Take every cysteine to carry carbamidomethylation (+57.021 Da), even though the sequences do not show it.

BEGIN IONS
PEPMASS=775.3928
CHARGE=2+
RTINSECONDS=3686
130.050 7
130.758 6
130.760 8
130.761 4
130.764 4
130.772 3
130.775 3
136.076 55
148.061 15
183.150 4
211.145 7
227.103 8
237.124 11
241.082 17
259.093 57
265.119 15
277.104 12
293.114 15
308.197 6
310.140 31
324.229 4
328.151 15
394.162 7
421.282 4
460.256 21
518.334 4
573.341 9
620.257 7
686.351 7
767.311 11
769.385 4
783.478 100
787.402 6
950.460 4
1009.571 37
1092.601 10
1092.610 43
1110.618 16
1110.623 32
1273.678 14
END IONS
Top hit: IPLPPPPAPETYEE (very strong)
Formula: C73H108N14O23 | Theoretical neutral mass: 1548.7712 Da | Precursor error: -0.1 ppm | Explained intensity: 82% | Cleavages seen: 9 of 13 | Precursor neutral mass: 1548.771 Da | Residues whose order the peaks leave open: I1-P2, P6-A8, P9-E10
Fragment ions:
y1	148.061
y2	277.104
y6	767.311
b2	211.145
b3	324.229
b4	421.282
b5	518.334
b8	783.478
b10	1009.571
b11	1110.618
b12	1273.678
y1-H2O	130.050
y2-H2O	259.093
b11-H2O	1092.610
a2	183.150
int(PE)	227.103
int(TY-CO)	237.124
int(TY)	265.119
int(YE)	293.114
int(PLP)	308.197
int(PET-H2O)	310.140
int(PET)	328.151
int(ETY)	394.162
int(PPPPA)	460.256
int(PETYE)	620.257
imm. Y	136.076

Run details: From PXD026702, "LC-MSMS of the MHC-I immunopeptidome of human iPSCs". Sampled organism(s): Homo sapiens. Proteolytic digestion was not part of the sample preparation. The spectra were recorded on Q Exactive HF.